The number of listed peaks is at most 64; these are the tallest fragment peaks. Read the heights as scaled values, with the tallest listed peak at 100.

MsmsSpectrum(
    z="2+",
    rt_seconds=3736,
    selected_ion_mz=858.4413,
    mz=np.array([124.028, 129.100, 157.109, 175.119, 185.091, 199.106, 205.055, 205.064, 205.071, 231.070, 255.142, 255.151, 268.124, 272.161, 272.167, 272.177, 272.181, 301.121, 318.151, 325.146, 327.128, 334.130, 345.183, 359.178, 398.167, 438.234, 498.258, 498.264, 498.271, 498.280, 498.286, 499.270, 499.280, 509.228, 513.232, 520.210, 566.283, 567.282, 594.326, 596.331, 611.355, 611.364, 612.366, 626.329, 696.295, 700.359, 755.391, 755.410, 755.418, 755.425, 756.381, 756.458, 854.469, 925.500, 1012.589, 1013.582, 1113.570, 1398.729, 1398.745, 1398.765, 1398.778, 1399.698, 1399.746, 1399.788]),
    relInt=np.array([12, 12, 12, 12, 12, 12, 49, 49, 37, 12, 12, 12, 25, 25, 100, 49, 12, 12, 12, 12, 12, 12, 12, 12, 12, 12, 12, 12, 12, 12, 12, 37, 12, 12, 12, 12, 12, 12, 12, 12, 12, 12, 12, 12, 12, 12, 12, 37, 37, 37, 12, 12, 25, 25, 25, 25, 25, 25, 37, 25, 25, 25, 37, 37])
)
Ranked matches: {"GM[Oxidation]LPSTTSAVGSLPEPR": "confident"}
Mods: oxidation on M2
Calculated monoisotopic mass: 1714.8560 Da
Share of listed intensity explained: 29%
Bonds covered: 10 of 16
Taxon: Chlamydomonas reinhardtii
Neutral mass: 1714.868 Da
Peak identities: y1-H2O at 157.109, y1 at 175.119, b2 at 205.064, y2-NH3 at 255.142, y2 at 272.167, b3 at 318.151, b5-CH4SO at 438.234, y4 at 498.264, y5-NH3 at 594.326, y5 at 611.355, y7 at 755.410, y8 at 854.469, y9 at 925.500, y11 at 1113.570, y14 at 1398.729

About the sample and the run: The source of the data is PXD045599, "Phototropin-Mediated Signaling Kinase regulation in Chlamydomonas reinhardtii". The sample was obtained from Chlamydomonas reinhardtii. Phosphoproteomics of Chlamydomonas reinhardtii wild type and phototropin mutant cells to find kinases in the phototropin signaling pathway. Cells were dark acclimated and then exposed to blue light. Proteins were digested with trypsin. The instrument in this experiment was TripleTOF 5600.